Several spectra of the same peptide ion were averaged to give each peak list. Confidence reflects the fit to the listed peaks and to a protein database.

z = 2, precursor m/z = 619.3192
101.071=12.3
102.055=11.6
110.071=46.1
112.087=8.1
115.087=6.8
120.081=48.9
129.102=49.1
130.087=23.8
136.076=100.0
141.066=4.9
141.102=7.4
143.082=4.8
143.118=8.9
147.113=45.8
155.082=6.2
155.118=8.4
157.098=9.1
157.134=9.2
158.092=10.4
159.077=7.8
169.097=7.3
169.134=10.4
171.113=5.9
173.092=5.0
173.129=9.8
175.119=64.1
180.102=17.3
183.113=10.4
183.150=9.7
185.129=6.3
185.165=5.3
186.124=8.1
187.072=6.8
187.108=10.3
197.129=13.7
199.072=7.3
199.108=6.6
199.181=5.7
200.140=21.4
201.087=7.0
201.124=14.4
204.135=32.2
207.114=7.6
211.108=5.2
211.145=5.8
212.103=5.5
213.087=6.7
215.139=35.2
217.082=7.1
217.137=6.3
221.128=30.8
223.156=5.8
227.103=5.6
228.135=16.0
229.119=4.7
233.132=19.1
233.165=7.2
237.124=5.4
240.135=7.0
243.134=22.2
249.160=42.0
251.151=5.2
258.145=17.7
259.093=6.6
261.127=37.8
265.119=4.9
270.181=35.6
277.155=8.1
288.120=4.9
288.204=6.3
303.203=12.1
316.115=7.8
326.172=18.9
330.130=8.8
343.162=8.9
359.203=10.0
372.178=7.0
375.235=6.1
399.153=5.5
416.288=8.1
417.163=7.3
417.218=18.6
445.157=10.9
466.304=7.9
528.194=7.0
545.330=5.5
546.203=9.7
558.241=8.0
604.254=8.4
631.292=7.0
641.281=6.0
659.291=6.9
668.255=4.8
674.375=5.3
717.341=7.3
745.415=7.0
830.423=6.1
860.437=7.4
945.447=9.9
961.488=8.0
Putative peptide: IYTN[Deamidated]AEELVGK
Assignment confidence: 99%
Competing matches: none
Modified residues: deamidation on N4; Intensity explained: 35%; Backbone bonds with an ion: 9 of 10
Ions assigned: 147.113: y1+, 204.135: y2+, 303.203: y3+, 416.288: y4+, 545.330: y5+, 674.375: y6+, 745.415: y7+, 860.437: y8+, 961.488: y9+, 277.155: b2+, 129.102: y1-H2O+, 130.087: y1-NH3+, 186.124: y2-H2O+, 187.108: y2-NH3+, 249.160: a2+, 270.181: LVG internal, 288.120: TN[Deamidated]A internal, 316.115: N[Deamidated]AE internal, 330.130: AEE internal, 372.178: EEL internal, 417.163: TN[Deamidated]AE internal, 445.157: N[Deamidated]AEE internal, 102.055: imm E, 136.076: imm Y

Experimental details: The sample is from Escherichia coli. Which fragmentation method? HCD.